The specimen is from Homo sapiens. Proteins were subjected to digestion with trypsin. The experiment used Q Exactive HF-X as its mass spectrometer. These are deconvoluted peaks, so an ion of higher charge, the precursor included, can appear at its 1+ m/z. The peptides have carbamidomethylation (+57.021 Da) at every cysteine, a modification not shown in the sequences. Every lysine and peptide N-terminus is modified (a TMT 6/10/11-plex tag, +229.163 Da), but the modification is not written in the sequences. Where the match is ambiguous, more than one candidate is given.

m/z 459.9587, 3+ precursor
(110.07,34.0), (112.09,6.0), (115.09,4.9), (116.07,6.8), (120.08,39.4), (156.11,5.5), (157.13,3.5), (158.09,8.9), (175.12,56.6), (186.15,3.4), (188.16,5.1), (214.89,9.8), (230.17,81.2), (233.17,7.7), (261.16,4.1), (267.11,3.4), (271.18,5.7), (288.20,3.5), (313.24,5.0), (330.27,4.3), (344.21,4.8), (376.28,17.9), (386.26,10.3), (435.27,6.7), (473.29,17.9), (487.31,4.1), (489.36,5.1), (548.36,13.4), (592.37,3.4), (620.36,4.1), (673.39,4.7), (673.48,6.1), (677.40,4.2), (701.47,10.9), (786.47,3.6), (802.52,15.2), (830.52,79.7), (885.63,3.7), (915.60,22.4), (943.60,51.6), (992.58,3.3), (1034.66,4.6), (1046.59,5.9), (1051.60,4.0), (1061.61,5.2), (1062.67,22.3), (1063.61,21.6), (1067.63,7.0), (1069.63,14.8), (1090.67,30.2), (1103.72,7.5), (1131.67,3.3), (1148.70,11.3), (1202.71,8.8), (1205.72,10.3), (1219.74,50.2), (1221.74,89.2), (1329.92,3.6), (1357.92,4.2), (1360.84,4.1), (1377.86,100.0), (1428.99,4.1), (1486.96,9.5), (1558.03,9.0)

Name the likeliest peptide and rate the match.
- NKEIFLR (0.99)

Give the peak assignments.
- 1377.86: p
- 230.17: cleaved tag
- 830.52: b3
- 175.12: y1
- 943.60: b4
- 120.08: immonium F
- 1090.67: b5
- 915.60: a4
- 1062.67: a5
- 802.52: a3
- 548.36: y4
- 701.47: b2
- 158.09: y1-NH3
- 435.27: y3
- 673.48: a2
- 112.09: immonium R-NH3
- 271.18: y2-NH3
- 344.21: b1
- 1034.66: y6
- 677.40: y5
- 288.20: y2

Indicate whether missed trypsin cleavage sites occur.
Cleavage was missed after K2, for a total of 1.

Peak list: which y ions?
y1, y2, y3, y4, y5 and y6.

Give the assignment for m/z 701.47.
The peak at m/z 701.47 is the ion b2, which here means the first 2 residues (NK), charge 1+.

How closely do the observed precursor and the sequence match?
The calculated value is m/z 459.9588, and the resulting error is -0.2 ppm.